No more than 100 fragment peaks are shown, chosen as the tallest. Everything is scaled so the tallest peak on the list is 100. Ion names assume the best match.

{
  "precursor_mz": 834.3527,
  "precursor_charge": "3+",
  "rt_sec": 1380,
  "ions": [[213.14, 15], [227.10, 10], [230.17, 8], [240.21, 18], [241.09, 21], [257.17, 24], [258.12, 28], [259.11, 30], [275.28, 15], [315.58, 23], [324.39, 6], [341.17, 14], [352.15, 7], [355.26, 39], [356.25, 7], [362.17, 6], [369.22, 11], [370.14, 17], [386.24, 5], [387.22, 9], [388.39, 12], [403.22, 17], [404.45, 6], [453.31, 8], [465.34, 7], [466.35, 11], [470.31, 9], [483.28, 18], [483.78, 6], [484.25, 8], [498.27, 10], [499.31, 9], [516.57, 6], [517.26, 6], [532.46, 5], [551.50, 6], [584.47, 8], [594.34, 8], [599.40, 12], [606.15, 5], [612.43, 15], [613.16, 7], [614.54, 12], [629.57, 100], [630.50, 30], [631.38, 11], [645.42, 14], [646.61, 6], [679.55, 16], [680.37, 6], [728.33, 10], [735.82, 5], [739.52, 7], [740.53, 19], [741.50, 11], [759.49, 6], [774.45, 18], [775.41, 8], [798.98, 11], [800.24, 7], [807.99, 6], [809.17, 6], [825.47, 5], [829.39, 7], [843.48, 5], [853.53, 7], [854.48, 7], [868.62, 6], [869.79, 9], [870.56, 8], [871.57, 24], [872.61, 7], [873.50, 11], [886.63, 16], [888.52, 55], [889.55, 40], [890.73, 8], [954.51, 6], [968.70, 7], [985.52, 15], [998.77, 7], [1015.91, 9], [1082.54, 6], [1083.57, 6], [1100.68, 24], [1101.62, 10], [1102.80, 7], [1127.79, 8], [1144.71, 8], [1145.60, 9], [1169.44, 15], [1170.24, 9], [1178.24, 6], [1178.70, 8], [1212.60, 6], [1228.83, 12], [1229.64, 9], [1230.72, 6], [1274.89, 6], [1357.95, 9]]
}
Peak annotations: b2-H2O at 240.21, y2-H2O at 257.17, b4++ at 259.11, y2 at 275.28, y5++ at 315.58, b3-H2O at 369.22, b3 at 387.22, y3 at 403.22, b4-H2O at 498.27, y4 at 532.46, y5-NH3 at 612.43, y5 at 629.57, y5 isotope at 630.50, b5 at 645.42, b5 isotope at 646.61, b11++ at 679.55, y6-H2O at 739.52, y6-NH3 at 740.53, y6-NH3 isotope at 741.50, b6 at 774.45, b6 isotope at 775.41, y7-H2O at 868.62, y7 at 886.63, b7 at 888.52, b7 isotope at 889.55, b8 or b16++ at 985.52, b9-H2O at 1082.54, b9-NH3 at 1083.57, b9 at 1100.68, b9 isotope at 1101.62, y9 at 1144.71
Putative IDs:
1) KEEEEENPDQEEEEQPEKQQ	high
Modified residues: none
Elemental formula: C100H153N27O48
Theoretical neutral mass: 2500.0361 Da
Mass error: +0.1 ppm
Intensity explained: 48%
Cleavages seen: 12 of 19
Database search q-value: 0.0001
Protein's organism: Arabidopsis thaliana
Measured neutral mass: 2500.036 Da
Stretches of unproven order: K1-E3, P8-D9, Q10-E11, E14-Q15

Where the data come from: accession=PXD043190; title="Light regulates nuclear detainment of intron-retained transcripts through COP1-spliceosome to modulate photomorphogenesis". The sample material stems from Arabidopsis thaliana. Proteins were cut into peptides with trypsin. Instrument: Orbitrap Fusion (fragmentation by HCD). Fragment tolerance: 0.5 m/z.